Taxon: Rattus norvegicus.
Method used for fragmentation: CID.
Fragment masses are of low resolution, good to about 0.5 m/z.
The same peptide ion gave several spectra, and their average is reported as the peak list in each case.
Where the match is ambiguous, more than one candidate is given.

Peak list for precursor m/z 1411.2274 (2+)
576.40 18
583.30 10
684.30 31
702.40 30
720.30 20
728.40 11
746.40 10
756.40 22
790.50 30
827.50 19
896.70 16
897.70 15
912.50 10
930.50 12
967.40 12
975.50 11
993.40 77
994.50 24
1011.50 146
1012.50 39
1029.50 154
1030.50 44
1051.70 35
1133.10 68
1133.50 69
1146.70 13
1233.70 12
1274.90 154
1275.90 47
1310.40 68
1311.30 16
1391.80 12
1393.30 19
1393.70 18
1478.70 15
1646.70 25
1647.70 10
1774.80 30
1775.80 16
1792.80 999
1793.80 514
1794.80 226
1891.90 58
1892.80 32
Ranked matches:
- TTAPSVYPLVPGC[+57.0215]SGTSGSLVTLGC[+57.0215]LVK | 0.90
Mods: carbamidomethylation on C13 and carbamidomethylation on C25
Chemical formula: C123H205N31O40S2
Theoretical neutral mass: 2820.4402 Da
Intensity explained: 75%
Source protein: Ig gamma-2C chain C region (P20762)
Position in protein: 3-30
Order taken from the database: P4-V6, P8-L9, P11-T16, G18-V21, T22-K28
Peaks accounted for:
1792.80: y18
1793.80: y18 iso1
1029.50: b10
1274.90: y25²⁺
1011.50: b10-H2O
1133.50: y22²⁺
1310.40: y26²⁺
1891.90: y19
1030.50: b10 iso1
1051.70: y21²⁺
1892.80: y19 iso1
790.50: y7
702.40: b7-H2O
1774.80: y18-H2O
720.30: b7
1146.70: y11
1233.70: y12